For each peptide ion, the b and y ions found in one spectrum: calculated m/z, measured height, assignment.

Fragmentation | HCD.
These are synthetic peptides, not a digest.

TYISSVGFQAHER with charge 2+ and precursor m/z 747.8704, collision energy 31
Mz 175.119 Int 61 (y1)
Mz 265.118 Int 883 (b2)
Mz 304.162 Int 60 (y2)
Mz 378.202 Int 127 (b3)
Mz 394.196 Int 8 (y6²⁺)
Mz 422.707 Int 48 (y7²⁺)
Mz 441.220 Int 86 (y3)
Mz 465.234 Int 40 (b4)
Mz 472.241 Int 50 (y8²⁺)
Mz 512.258 Int 108 (y4)
Mz 515.757 Int 64 (y9²⁺)
Mz 552.266 Int 16 (b5)
Mz 559.273 Int 144 (y10²⁺)
Mz 615.815 Int 143 (y11²⁺)
Mz 640.316 Int 114 (y5)
Mz 651.335 Int 6 (b6)
Mz 697.347 Int 28 (y12²⁺)
Mz 787.385 Int 158 (y6)
Mz 844.406 Int 918 (y7)
Mz 943.474 Int 313 (y8)
Mz 1030.506 Int 363 (y9)
Mz 1117.538 Int 999 (y10)
Mz 1191.579 Int 8 (b11)
Mz 1230.623 Int 355 (y11)
Mz 1320.622 Int 9 (b12)

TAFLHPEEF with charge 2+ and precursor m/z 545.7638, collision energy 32
Mz 166.086 Int 703 (y1)
Mz 173.092 Int 999 (b2)
Mz 295.129 Int 73 (y2)
Mz 320.160 Int 199 (b3)
Mz 398.703 Int 11 (b7²⁺)
Mz 424.171 Int 29 (y3)
Mz 433.245 Int 48 (b4)
Mz 459.721 Int 13 (y7²⁺)
Mz 521.224 Int 932 (y4)
Mz 570.303 Int 277 (b5)
Mz 658.283 Int 336 (y5)
Mz 667.356 Int 29 (b6)
Mz 771.367 Int 165 (y6)
Mz 796.399 Int 118 (b7)
Mz 918.436 Int 841 (y7)
Mz 925.441 Int 185 (b8)
Mz 989.473 Int 201 (y8)

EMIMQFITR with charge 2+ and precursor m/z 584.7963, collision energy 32
Mz 175.119 Int 159 (y1)
Mz 261.090 Int 417 (b2)
Mz 276.167 Int 195 (y2)
Mz 374.174 Int 109 (b3)
Mz 389.251 Int 181 (y3)
Mz 398.213 Int 45 (y6²⁺)
Mz 536.319 Int 566 (y4)
Mz 664.378 Int 606 (y5)
Mz 795.418 Int 999 (y6)
Mz 908.502 Int 518 (y7)

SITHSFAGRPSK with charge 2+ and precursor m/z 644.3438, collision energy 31
Mz 147.113 Int 147 (y1)
Mz 201.123 Int 236 (b2)
Mz 234.145 Int 16 (y2)
Mz 302.171 Int 82 (b3)
Mz 331.198 Int 164 (y3)
Mz 439.230 Int 211 (b4)
Mz 479.249 Int 50 (b9²⁺)
Mz 493.762 Int 645 (y9²⁺)
Mz 526.262 Int 218 (b5)
Mz 544.286 Int 999 (y10²⁺)
Mz 571.291 Int 166 (b11²⁺)
Mz 600.828 Int 41 (y11²⁺)
Mz 615.357 Int 241 (y6)
Mz 673.330 Int 46 (b6)
Mz 744.367 Int 50 (b7)
Mz 762.426 Int 480 (y7)
Mz 849.458 Int 970 (y8)
Mz 957.490 Int 118 (b9)
Mz 986.517 Int 257 (y9)
Mz 1087.564 Int 219 (y10)

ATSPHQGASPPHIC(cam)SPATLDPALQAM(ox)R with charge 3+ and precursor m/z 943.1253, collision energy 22
Mz 494.236 Int 31 (b5)
Mz 584.778 Int 86 (b12²⁺)
Mz 622.294 Int 125 (b6)
Mz 641.320 Int 262 (b13²⁺)
Mz 650.340 Int 42 (y12²⁺)
Mz 721.336 Int 183 (b14²⁺)
Mz 750.353 Int 50 (b8)
Mz 764.852 Int 345 (b15²⁺)
Mz 802.424 Int 463 (y7)
Mz 830.413 Int 97 (y15²⁺)
Mz 837.385 Int 149 (b9)
Mz 848.897 Int 165 (b17²⁺)
Mz 899.420 Int 100 (b18²⁺)
Mz 917.451 Int 120 (y8)
Mz 934.438 Int 149 (b10)
Mz 947.469 Int 41 (y17²⁺)
Mz 955.963 Int 246 (b19²⁺)
Mz 995.995 Int 321 (y18²⁺)
Mz 1013.476 Int 999 (b20²⁺)
Mz 1039.511 Int 100 (y19²⁺)
Mz 1103.541 Int 203 (y21²⁺)
Mz 1131.583 Int 35 (y10)
Mz 1167.570 Int 96 (y22²⁺)
Mz 1168.549 Int 86 (b12)
Mz 1299.673 Int 251 (y12)
Mz 1386.705 Int 82 (y13)
Mz 1546.735 Int 148 (y14)

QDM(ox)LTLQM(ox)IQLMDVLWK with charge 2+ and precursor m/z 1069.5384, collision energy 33
Mz 147.113 Int 462 (y1)
Mz 244.093 Int 193 (b2)
Mz 333.192 Int 999 (y2)
Mz 391.128 Int 467 (b3)
Mz 446.276 Int 472 (y3)
Mz 545.345 Int 248 (y4)
Mz 660.372 Int 441 (y5)
Mz 791.412 Int 266 (y6)
Mz 1032.555 Int 529 (y8)
Mz 1145.639 Int 476 (y9)
Mz 1292.674 Int 258 (y10)

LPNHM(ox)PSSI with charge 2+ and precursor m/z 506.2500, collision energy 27
Mz 110.071 Int 8 (immonium H)
Mz 132.102 Int 278 (y1)
Mz 211.144 Int 77 (b2)
Mz 219.134 Int 463 (y2)
Mz 305.144 Int 76 (b5²⁺)
Mz 306.166 Int 38 (y3)
Mz 353.671 Int 36 (b6²⁺)
Mz 397.187 Int 323 (b7²⁺)
Mz 403.219 Int 278 (y4)
Mz 440.703 Int 311 (b8²⁺)
Mz 449.708 Int 999 (y8²⁺)
Mz 462.246 Int 107 (b4)
Mz 550.254 Int 73 (y5)
Mz 609.281 Int 452 (b5)
Mz 687.313 Int 34 (y6)
Mz 706.334 Int 31 (b6)
Mz 793.366 Int 232 (b7)
Mz 801.356 Int 122 (y7)
Mz 880.398 Int 273 (b8)
Mz 898.409 Int 351 (y8)

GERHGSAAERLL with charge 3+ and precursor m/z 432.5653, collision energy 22
Mz 132.102 Int 83 (y1)
Mz 187.071 Int 20 (b2)
Mz 240.619 Int 298 (b4²⁺)
Mz 245.186 Int 23 (y2)
Mz 269.130 Int 426 (b5²⁺)
Mz 301.187 Int 114 (y5²⁺)
Mz 312.646 Int 994 (b6²⁺)
Mz 336.706 Int 126 (y6²⁺)
Mz 343.172 Int 65 (b3)
Mz 348.165 Int 885 (b7²⁺)
Mz 380.222 Int 54 (y7²⁺)
Mz 383.683 Int 441 (b8²⁺)
Mz 401.287 Int 117 (y3)
Mz 408.732 Int 92 (y8²⁺)
Mz 448.204 Int 114 (b9²⁺)
Mz 477.262 Int 66 (y9²⁺)
Mz 480.231 Int 397 (b4)
Mz 526.255 Int 69 (b10²⁺)
Mz 530.330 Int 563 (y4)
Mz 537.253 Int 104 (b5)
Mz 555.312 Int 195 (y10²⁺)
Mz 582.797 Int 120 (b11²⁺)
Mz 601.367 Int 999 (y5)
Mz 619.834 Int 17 (y11²⁺)
Mz 624.285 Int 97 (b6)
Mz 672.404 Int 612 (y6)
Mz 695.322 Int 84 (b7)
Mz 759.436 Int 213 (y7)
Mz 766.359 Int 14 (b8)
Mz 816.457 Int 155 (y8)

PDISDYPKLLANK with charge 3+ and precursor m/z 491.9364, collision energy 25
Mz 147.113 Int 106 (y1)
Mz 213.087 Int 318 (b2)
Mz 261.156 Int 43 (y2)
Mz 326.171 Int 92 (b3)
Mz 332.193 Int 56 (y3)
Mz 343.732 Int 25 (y6²⁺)
Mz 392.258 Int 179 (y7²⁺)
Mz 413.203 Int 22 (b4)
Mz 445.277 Int 83 (y4)
Mz 458.724 Int 12 (b8²⁺)
Mz 473.790 Int 472 (y8²⁺)
Mz 515.266 Int 36 (b9²⁺)
Mz 528.230 Int 296 (b5)
Mz 531.303 Int 48 (y9²⁺)
Mz 558.361 Int 120 (y5)
Mz 571.808 Int 29 (b10²⁺)
Mz 574.819 Int 403 (y10²⁺)
Mz 631.361 Int 650 (y11²⁺)
Mz 664.348 Int 18 (b12²⁺)
Mz 686.456 Int 56 (y6)
Mz 688.875 Int 999 (y12²⁺)
Mz 691.293 Int 129 (b6)
Mz 783.509 Int 144 (y7)
Mz 788.346 Int 16 (b7)
Mz 916.441 Int 14 (b8)
Mz 946.572 Int 24 (y8)
Mz 1029.525 Int 12 (b9)
Mz 1061.599 Int 11 (y9)
Mz 1142.609 Int 12 (b10)
Mz 1148.631 Int 45 (y10)

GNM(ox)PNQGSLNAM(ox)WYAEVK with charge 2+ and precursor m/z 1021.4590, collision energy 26
Mz 147.113 Int 47 (y1)
Mz 172.072 Int 34 (b2)
Mz 246.181 Int 153 (y2)
Mz 319.107 Int 258 (b3)
Mz 375.224 Int 118 (y3)
Mz 446.261 Int 192 (y4)
Mz 609.324 Int 198 (y5)
Mz 658.261 Int 120 (b6)
Mz 715.283 Int 34 (b7)
Mz 795.404 Int 128 (y6)
Mz 862.409 Int 999 (y15²⁺)
Mz 935.927 Int 297 (y16²⁺)
Mz 942.439 Int 65 (y7)
Mz 1127.519 Int 181 (y9)
Mz 1240.603 Int 40 (y10)
Mz 1327.635 Int 108 (y11)
Mz 1384.657 Int 189 (y12)
Mz 1512.715 Int 43 (y13)
Mz 1723.811 Int 49 (y15)

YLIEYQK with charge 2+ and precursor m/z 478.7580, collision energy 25
Mz 147.113 Int 48 (y1)
Mz 275.171 Int 33 (y2)
Mz 277.155 Int 401 (b2)
Mz 340.684 Int 39 (y5²⁺)
Mz 390.239 Int 24 (b3)
Mz 397.226 Int 20 (y6²⁺)
Mz 438.235 Int 102 (y3)
Mz 519.281 Int 14 (b4)
Mz 567.277 Int 232 (y4)
Mz 680.361 Int 999 (y5)
Mz 682.345 Int 8 (b5)
Mz 793.445 Int 177 (y6)